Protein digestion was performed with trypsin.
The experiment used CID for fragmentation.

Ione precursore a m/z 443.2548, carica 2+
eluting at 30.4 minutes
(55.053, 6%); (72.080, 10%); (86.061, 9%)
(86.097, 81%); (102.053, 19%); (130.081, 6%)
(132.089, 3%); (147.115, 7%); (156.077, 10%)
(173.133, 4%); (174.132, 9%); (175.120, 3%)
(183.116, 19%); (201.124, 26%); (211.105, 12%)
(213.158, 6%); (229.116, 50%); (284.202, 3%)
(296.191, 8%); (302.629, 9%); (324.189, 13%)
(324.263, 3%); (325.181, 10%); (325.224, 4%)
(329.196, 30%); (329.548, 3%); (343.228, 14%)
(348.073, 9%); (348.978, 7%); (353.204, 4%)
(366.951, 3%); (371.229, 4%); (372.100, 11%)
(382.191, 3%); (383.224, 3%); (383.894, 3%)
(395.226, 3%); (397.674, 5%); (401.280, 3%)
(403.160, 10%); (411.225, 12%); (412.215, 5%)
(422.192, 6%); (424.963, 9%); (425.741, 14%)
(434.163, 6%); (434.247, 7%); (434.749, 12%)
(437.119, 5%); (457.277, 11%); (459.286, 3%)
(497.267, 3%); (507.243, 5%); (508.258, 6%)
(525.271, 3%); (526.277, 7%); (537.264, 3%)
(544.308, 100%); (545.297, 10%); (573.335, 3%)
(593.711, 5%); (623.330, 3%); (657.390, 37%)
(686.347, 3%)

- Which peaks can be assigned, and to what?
  V immonium at 72.080, L/I immonium at 86.097, y1+ at 147.115, a2+ at 201.124, b2-H2O+ at 211.105, internal VI at 213.158, b2+ at 229.116, b3-H2O+ at 324.189, y3-H2O+ at 325.224, y6++ at 329.196, y3+ at 343.228, b4-H2O+ at 411.225, internal ISNP at 412.215, parent-H2O++ at 434.247, parent-NH3++ at 434.749, y4+ at 457.277, b5-H2O+ at 525.271, y5+ at 544.308, y6+ at 657.390

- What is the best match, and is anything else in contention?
  EVISNPVK
Match probability: 0.98

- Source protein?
  Electron transfer flavoprotein alpha subunit (etfA1, I3R858), residues 312 to 319.